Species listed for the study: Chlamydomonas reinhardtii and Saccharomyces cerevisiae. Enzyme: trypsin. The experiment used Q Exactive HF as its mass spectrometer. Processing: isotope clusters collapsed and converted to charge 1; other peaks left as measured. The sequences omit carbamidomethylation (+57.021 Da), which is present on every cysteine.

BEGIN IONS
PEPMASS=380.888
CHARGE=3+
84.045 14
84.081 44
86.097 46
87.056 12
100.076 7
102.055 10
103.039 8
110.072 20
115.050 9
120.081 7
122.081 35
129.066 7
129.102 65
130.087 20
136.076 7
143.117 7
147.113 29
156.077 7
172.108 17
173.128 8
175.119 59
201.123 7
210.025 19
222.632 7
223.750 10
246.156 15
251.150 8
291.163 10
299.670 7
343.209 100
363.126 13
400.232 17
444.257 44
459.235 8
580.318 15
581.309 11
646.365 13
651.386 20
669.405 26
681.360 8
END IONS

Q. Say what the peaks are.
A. y1 = 175.119, y2 = 246.156, y3 = 343.209, y3 2+ = 172.108, y4 = 444.257, y4 2+ = 222.632, b5 2+ = 299.670, b5-H2O = 580.318, b5-NH3 = 581.309, E-H2O immonium = 84.045, K-NH3 immonium = 84.081, E immonium = 102.055

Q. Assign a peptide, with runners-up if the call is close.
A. KREPSVTPAR [confident]

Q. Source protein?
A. Protein SLA2 (SLA2, P33338, Saccharomyces cerevisiae), residues 280 to 289.

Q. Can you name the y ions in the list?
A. y1, y2, y3 and y4.